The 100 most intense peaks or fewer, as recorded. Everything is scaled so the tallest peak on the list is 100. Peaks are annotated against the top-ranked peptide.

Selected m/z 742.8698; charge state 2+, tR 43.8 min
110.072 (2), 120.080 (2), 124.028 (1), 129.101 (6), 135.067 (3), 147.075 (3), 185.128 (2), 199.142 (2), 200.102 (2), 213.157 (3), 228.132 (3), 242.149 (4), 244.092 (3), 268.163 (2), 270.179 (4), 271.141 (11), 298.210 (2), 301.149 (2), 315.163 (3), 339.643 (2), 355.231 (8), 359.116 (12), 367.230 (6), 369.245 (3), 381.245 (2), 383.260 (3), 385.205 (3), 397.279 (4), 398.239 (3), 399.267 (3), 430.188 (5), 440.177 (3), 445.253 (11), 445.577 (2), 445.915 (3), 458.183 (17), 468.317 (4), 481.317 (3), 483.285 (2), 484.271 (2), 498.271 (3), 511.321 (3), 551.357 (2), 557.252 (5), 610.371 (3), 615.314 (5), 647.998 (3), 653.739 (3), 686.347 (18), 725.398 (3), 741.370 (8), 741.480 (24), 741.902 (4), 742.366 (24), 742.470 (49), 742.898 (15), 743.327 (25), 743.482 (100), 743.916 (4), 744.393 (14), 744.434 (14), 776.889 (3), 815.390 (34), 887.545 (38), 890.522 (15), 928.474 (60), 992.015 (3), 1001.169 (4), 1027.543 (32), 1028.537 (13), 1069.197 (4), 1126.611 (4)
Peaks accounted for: y3 +PQA 315.163, y6 +RSG 615.314, y7 +A 686.347, y8 +E 815.390, y9 +I 928.474, y10 +V 1027.543, y11 +V 1126.611, b3 +GDA 244.092, b4 +D 359.116, b5 +V 458.183, b6 +V 557.252, y2-H2O 200.102, b5-H2O 440.177, a5 430.188, VV internal 199.142, VI internal 213.157, ADVV internal 385.205
Match: GDADVVIEARSGPQA [high]
PTMs: none
Monoisotopic mass: 1483.7267 Da
Precursor mass error: -1.1 ppm
From protein: Neuropeptide-Like Protein (nlp-20, Q94233)
Observed mass: 1483.725 Da

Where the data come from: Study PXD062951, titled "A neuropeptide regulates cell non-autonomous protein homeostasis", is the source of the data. organism=Caenorhabditis elegans. Sample details: material: whole worms (adult hermaphrodites); time: day 2 of adulthood; medium: liquid culture with E. coli OP50; extract: methanol/water/acetic acid peptide extract, delipidated, size-excluded, C18 desalted. No digest: the peptides were measured without adding a protease. MS instrument: Q Exactive.